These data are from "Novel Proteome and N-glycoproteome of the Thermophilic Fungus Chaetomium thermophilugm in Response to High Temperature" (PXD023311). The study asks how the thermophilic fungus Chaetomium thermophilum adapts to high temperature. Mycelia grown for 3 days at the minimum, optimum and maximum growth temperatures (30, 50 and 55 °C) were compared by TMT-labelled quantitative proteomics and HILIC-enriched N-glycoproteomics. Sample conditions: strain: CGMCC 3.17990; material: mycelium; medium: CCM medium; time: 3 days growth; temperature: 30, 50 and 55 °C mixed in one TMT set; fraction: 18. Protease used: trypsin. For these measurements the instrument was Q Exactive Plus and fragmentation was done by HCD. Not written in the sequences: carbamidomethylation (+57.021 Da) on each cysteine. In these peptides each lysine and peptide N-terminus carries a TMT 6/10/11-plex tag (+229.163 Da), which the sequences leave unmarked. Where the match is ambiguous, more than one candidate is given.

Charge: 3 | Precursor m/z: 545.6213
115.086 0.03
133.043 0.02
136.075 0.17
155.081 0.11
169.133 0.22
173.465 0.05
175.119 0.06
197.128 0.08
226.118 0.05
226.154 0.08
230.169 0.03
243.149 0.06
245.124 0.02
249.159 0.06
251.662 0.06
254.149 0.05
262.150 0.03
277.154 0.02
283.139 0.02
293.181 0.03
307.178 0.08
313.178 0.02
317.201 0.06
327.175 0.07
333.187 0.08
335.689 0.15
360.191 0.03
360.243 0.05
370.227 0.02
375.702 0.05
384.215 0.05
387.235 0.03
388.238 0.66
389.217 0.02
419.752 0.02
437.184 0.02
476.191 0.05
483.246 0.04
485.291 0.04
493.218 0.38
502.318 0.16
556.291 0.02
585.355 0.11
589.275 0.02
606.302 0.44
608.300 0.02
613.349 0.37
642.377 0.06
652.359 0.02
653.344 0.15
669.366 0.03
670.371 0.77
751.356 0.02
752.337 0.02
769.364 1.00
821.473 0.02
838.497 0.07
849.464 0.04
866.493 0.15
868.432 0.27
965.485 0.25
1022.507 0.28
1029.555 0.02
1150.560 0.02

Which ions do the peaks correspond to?
| m/z | ion |
|---|---|
| 769.36 | y6 |
| 670.37 | b5 |
| 388.24 | b2 |
| 606.30 | y5 |
| 493.22 | y4 |
| 613.35 | b4 |
| 1022.51 | y9 |
| 868.43 | y7 |
| 965.49 | y8 |
| 169.13 | PV-CO internal |
| 136.08 | immonium Y |
| 866.49 | b7 |
| 653.34 | b5-NH3 |
| 155.08 | GP internal |
| 585.36 | a4 |
| 197.13 | PV internal |
| 333.19 | y3 |
| 838.50 | a7 |
| 642.38 | a5 |
| 175.12 | y1 |
| 317.20 | b1 |
| 249.16 | YL-CO internal |
| 360.24 | a2 |
| 254.15 | GPV internal |
| 226.12 | PQ internal |
| 476.19 | y4-NH3 |
| 849.46 | b7-NH3 |
| 483.25 | y8(2+) |
| 485.29 | b3 |
| 262.15 | y2 |
| 230.17 | tag ion |
| 360.19 | PVY internal |
| 752.34 | y6-NH3 |
| 1029.56 | b8 |
| 370.23 | b2-H2O |
| 652.36 | b5-H2O |
| 437.18 | YLC internal |
| 277.15 | YL internal |
| 133.04 | immonium C(cam) |
| 283.14 | PQG internal |
| 245.12 | y2-NH3 |
| 589.28 | y5-NH3 |
| 1150.56 | y10 |
| 751.36 | y6-H2O |

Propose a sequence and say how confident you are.
SAPQGPVYLCASR
Confidence in the match: high
Alternative assignments: none close

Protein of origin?
Putative thiamin pyrophosphate binding protein (CTHT_0021400, G0S3I7, Chaetomium thermophilum), residues 275 to 287.

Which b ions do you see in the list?
b1, b2, b3, b4, b5, b7 and b8.